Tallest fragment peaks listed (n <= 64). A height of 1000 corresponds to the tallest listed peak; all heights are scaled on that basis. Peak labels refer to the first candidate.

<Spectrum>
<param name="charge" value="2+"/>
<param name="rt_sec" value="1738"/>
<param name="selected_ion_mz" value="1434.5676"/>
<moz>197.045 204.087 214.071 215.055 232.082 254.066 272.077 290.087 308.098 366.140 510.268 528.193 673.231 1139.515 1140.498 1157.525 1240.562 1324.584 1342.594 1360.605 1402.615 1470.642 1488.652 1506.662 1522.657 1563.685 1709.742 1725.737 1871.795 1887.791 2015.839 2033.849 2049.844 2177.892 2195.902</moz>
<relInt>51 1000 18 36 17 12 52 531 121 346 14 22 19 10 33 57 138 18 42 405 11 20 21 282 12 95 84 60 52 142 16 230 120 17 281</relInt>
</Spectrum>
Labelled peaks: none
Match: unassigned

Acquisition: Sample source (organism): Homo sapiens. Sample details: strain: U2OS expressing HA-RelA; material: HA-RelA immunoprecipitate from cell lysate; genotype: stable HA-RelA expression; extract: TiO2 phosphopeptide enrichment; medium: DMEM with 10% fetal bovine serum. enzyme=trypsin. Mass spectrometer: Q Exactive HF. Fragmentation method: CID.